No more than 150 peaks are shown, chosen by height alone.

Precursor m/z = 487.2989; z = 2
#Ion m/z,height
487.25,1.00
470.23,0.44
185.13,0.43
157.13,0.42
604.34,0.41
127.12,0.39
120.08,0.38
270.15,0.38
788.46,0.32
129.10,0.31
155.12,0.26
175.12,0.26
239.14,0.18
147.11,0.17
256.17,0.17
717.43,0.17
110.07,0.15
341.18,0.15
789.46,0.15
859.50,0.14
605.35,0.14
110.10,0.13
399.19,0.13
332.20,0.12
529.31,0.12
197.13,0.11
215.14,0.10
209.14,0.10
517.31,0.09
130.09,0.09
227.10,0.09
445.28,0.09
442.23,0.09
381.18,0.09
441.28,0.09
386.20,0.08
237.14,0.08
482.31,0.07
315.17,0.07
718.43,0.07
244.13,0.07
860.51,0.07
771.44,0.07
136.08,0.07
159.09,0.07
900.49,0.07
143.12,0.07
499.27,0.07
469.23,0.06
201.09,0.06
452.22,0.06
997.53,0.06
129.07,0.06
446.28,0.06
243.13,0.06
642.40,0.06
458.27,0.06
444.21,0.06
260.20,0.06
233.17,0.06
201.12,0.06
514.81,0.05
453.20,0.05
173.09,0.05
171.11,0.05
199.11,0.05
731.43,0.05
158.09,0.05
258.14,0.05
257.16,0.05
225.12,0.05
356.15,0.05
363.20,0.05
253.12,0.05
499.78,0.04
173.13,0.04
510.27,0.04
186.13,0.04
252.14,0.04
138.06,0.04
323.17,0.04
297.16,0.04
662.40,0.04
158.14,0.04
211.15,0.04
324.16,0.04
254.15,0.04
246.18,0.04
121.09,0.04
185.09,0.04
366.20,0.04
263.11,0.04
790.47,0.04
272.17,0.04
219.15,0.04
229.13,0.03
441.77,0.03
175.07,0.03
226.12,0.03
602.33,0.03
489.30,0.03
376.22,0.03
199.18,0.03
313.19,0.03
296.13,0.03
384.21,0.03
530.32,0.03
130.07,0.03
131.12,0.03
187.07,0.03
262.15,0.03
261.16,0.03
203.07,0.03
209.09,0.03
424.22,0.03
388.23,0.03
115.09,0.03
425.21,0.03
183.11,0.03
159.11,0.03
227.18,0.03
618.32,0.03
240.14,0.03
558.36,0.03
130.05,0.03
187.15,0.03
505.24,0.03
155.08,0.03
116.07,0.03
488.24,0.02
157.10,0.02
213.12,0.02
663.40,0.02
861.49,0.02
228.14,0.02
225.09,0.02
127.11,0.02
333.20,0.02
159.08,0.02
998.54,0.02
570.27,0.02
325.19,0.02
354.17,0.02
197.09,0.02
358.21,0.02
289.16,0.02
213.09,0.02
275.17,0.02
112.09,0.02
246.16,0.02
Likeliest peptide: LAALSASLAR as its M+1 isotope, 0.90
PTMs: none
Calculated monoisotopic mass: 971.5764 Da
Backbone bonds with an ion: 8 of 9
Measured neutral mass: 972.583 Da (M+1 peak)
Stretches of unproven order: S7-L8
Fragment annotation: 112.09 R-NH3 immonium; 157.13 a2; 158.09 y1-NH3; 158.14 a2 M+1; 175.12 y1; 185.13 b2; 186.13 b2 M+1; 229.13 y2-NH3; 246.16 y2; 256.17 b3; 446.28 y4; 517.31 y5; 604.34 y6; 605.35 y6 M+1; 717.43 y7; 718.43 y7 M+1; 771.44 y8-NH3; 788.46 y8; 789.46 y8 M+1; 790.47 y8 M+2; 859.50 y9; 860.51 y9 M+1

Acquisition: The origin of the sample is Homo sapiens. Recorded for this sample: material: integrin adhesion complexes from keratinocytes; time: 72 h culture; extract: DTBP-crosslinked integrin adhesion complex isolation, in-gel trypsin digestion. The peptides result from digestion with trypsin. The measurements were made on Q Exactive HF.